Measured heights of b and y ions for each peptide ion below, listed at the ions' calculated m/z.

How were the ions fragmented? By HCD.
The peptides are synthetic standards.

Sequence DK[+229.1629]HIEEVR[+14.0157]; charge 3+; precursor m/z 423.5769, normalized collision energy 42
189.135 539 [y1]
288.203 500 [y2]
305.679 140 [b3++]
398.719 40 [y6++]
417.246 140 [y3]
473.292 999 [b2]
546.288 460 [y4]
610.351 90 [b3]
659.372 270 [y5]

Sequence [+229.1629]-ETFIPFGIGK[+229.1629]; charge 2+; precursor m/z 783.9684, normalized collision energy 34
359.213 260 [b1]
376.276 110 [y1]
424.266 30 [y6++]
433.297 320 [y2]
460.260 230 [b2]
546.381 60 [y3]
603.403 160 [y4]
607.329 669 [b3]
720.413 759 [b4]
750.471 70 [y5]
817.466 20 [b5]
847.524 999 [y6]
960.608 70 [y7]
964.534 30 [b6]
1021.556 20 [b7]
1107.676 30 [y8]
1134.640 30 [b8]
1191.661 10 [b9]
1208.724 40 [y9]

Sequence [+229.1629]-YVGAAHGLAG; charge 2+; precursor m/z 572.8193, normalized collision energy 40
147.076 50 [y2]
393.234 100 [b1]
414.732 410 [b6++]
443.243 549 [b7++]
454.241 30 [y5]
492.302 70 [b2]
499.785 20 [b8++]
549.323 130 [b3]
620.361 460 [b4]
691.398 999 [b5]
828.457 10 [b6]